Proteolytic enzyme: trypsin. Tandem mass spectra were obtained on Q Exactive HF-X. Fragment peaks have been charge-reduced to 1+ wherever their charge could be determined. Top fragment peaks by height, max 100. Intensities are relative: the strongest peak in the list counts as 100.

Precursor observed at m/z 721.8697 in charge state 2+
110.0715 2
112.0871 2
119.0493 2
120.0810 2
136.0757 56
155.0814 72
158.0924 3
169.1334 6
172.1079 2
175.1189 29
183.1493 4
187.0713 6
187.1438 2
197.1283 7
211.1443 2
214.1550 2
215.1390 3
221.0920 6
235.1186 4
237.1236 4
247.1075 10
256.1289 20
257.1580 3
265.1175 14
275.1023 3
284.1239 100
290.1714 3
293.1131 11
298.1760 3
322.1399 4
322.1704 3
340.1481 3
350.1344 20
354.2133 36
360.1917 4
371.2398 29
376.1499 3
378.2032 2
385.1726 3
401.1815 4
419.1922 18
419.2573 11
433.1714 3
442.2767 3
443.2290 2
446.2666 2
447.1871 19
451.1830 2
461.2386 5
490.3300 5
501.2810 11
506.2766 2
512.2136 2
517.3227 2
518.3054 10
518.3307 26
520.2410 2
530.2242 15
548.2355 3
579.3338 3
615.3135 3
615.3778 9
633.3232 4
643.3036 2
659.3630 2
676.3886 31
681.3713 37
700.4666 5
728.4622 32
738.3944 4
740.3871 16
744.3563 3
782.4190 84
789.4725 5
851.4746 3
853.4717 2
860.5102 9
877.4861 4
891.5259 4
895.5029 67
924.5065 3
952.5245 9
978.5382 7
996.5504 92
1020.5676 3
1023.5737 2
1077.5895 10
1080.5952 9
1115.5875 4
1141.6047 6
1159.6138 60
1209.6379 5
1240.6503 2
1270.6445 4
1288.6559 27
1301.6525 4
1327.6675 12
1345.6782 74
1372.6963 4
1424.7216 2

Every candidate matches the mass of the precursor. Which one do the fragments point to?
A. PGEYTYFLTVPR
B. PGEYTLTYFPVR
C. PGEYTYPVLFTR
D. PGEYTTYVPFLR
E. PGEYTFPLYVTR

The answer is B, PGEYTLTYFPVR.

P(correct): 0.99
Ions assigned: y1 at 175.1189 | y3 at 371.2398 | y4 at 518.3054 | y5 at 681.3713 | y6 at 782.4190 | y7 at 895.5029 | y8 at 996.5504 | y9 at 1159.6138 | y10 at 1288.6559 | y11 at 1345.6782 | b2 at 155.0814 | b3 at 284.1239 | b4 at 447.1871 | b5 at 548.2355 | y1-NH3 at 158.0924 | y2-NH3 at 257.1580 | y3-NH3 at 354.2133 | y4-NH3 at 501.2810 | y7-H2O at 877.4861 | y8-H2O at 978.5382 | y9-H2O at 1141.6047 | y10-H2O at 1270.6445 | y11-H2O at 1327.6675 | b5-H2O at 530.2242 | b6-H2O at 643.3036 | b7-H2O at 744.3563 | a3 at 256.1289 | a4 at 419.1922 | a5 at 520.2410 | int PV-CO at 169.1334 | int GE at 187.0713 | int TL-CO at 187.1438 | int PV at 197.1283 | int TL at 215.1390 | int YT-CO at 237.1236 | int YT-H2O at 247.1075 | int YT at 265.1175 | int EY-H2O at 275.1023 | int EY at 293.1131 | int GEY at 350.1344 | int YTL-H2O at 360.1917 | int YTL at 378.2032 | int GEYT at 451.1830 | imm(R-NH3) at 112.0871 | imm(F) at 120.0810 | imm(Y) at 136.0757